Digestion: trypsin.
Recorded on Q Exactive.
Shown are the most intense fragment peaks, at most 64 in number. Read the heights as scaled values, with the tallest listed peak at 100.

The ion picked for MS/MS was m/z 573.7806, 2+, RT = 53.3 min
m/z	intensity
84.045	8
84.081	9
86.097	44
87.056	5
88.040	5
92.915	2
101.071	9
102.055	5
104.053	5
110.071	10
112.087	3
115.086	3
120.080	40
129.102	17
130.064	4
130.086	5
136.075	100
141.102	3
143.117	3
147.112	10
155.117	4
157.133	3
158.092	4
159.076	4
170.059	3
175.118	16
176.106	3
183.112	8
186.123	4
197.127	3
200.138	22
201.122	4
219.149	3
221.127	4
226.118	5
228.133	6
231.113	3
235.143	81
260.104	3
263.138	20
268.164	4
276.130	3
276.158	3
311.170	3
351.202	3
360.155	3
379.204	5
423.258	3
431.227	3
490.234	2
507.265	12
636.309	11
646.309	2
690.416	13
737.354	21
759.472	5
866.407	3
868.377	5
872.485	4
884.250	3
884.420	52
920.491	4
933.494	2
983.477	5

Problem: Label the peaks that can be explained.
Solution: 175.118 y1 +R, 379.204 y3 +GF, 507.265 y4 +Q, 636.309 y5 +E, 737.354 y6 +T, 884.420 y7 +F, 263.138 b2 +YV, 158.092 y1-NH3, 490.234 y4-NH3, 866.407 y7-H2O, 235.143 a2, 84.045 imm. E-H2O, 101.071 imm. Q, 102.055 imm. E, 112.087 imm. R-NH3, 120.080 imm. F, 136.075 imm. Y

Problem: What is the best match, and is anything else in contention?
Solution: YVFTEQGFR [0.99]

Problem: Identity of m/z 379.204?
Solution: The ion observed at m/z 379.204 is y3. It represents the last 3 residues (GFR), charge 1+.